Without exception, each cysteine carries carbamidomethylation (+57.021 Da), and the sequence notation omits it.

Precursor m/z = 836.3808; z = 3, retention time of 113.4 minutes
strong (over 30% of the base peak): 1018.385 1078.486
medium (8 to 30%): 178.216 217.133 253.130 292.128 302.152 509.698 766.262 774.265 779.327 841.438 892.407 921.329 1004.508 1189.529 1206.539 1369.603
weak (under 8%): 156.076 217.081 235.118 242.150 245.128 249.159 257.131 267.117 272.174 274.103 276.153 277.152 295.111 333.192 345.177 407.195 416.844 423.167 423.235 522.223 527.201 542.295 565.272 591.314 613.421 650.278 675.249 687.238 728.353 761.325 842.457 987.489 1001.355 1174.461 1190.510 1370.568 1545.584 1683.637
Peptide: IQSNVEGLYLTDGVPFSCCNPH
Certainty: 99%
Theoretical neutral mass: 2506.1257 Da
Measured neutral mass: 2506.121 Da
Order taken from the database: I1-Q2, S3-V5, E6-G7, L10-D12, G13-V14, C19-N20
Peak assignments:
| m/z | ion |
|---|---|
| 156.076 | y1 |
| 217.081 | int. TD |
| 217.133 | int. PF-28 |
| 235.118 | y2-18 |
| 242.150 | b2 |
| 245.128 | int. PF |
| 249.159 | int. LY-28 |
| 253.130 | y2 |
| 274.103 | int. TDG |
| 277.152 | int. LY |
| 509.698 | y8(2+) |
| 527.201 | y4 |
| 542.295 | b5 |
| 687.238 | y5 |
| 728.353 | b7 |
| 766.262 | int. PFSCCN |
| 774.265 | y6 |
| 841.438 | b8 |
| 921.329 | y7 |
| 987.489 | b9-17 |
| 1001.355 | y8-17 |
| 1004.508 | b9 |
| 1018.385 | y8 |
| 1174.461 | y10 |

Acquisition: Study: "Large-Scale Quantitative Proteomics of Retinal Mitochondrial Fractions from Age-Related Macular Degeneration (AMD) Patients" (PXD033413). The sample was sourced from Homo sapiens. The sample: material: retinal pigment epithelium, organelle-enriched fraction; clinical group: early AMD (Minnesota Grading System stage 2). Proteolysis was carried out with trypsin. Mass spectrometer: Orbitrap Fusion Lumos.